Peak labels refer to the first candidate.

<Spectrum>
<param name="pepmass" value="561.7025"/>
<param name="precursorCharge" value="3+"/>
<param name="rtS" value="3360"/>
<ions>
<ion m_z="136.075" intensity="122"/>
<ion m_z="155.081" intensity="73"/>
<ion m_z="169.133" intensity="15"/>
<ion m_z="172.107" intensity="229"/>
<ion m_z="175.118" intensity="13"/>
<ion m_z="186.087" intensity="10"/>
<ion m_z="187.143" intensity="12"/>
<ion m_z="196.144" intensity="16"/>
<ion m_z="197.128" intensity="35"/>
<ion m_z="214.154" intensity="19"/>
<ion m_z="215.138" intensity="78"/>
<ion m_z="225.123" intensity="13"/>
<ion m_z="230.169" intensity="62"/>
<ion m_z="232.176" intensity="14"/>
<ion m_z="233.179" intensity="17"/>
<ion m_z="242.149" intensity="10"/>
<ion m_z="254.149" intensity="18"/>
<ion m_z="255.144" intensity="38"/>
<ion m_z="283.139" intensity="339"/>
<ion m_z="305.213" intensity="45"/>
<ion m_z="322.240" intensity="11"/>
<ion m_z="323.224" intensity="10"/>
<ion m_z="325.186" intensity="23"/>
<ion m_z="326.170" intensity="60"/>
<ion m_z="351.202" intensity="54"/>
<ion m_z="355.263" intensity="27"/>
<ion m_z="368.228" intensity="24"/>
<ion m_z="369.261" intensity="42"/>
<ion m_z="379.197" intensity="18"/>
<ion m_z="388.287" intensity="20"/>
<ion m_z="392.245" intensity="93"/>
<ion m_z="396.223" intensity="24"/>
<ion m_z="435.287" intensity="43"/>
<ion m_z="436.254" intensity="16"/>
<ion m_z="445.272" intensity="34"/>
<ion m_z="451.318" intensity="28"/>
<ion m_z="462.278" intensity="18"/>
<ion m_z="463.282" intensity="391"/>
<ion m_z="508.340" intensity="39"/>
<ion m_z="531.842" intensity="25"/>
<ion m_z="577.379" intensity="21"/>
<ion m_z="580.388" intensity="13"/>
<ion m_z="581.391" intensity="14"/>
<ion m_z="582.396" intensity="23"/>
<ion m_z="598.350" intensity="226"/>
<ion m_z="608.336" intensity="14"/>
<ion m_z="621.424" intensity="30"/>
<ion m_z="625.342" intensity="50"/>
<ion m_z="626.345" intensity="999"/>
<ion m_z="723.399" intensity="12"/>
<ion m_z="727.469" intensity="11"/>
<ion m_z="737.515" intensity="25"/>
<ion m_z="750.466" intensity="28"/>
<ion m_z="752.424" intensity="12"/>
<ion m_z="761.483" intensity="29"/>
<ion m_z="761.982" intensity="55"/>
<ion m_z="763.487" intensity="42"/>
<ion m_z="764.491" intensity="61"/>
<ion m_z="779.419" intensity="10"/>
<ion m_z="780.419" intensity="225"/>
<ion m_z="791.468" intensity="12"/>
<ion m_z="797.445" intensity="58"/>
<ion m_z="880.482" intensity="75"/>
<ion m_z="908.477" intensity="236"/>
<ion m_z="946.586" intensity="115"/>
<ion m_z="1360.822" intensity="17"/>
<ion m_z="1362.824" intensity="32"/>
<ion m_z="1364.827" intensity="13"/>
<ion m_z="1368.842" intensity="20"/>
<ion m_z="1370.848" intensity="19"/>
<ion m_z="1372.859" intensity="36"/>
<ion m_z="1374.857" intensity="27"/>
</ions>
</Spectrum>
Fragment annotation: 451.318 = y1 +K[+304.2071], 508.340 = y2 +G, 621.424 = y3 +L, 750.466 = y4 +E, 946.586 = y6 +PV, 737.515 = b1 +[+304.2071]-K[+304.2071], 369.261 = b1++, 531.842 = b4++ +PVE, 305.213 = tag ion
What it could be: {"[+304.2071]-K[+304.2071]PVELGK[+304.2071]": 0.90}
Mods: a TMTpro tag on the N-terminus, a TMTpro tag on K1 and a TMTpro tag on K7
Matched intensity: 8%
Bond coverage: 5 of 6
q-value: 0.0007
Source protein: Galactose mutarotase (GALM, Q96C23)
Location: 226-232
Species: Homo sapiens
Observed mass: 1682.086 Da

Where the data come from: Species: Homo sapiens. Proteins were proteolysed with trypsin. Acquisition details: instrument Orbitrap Exploris 480, fragmentation HCD.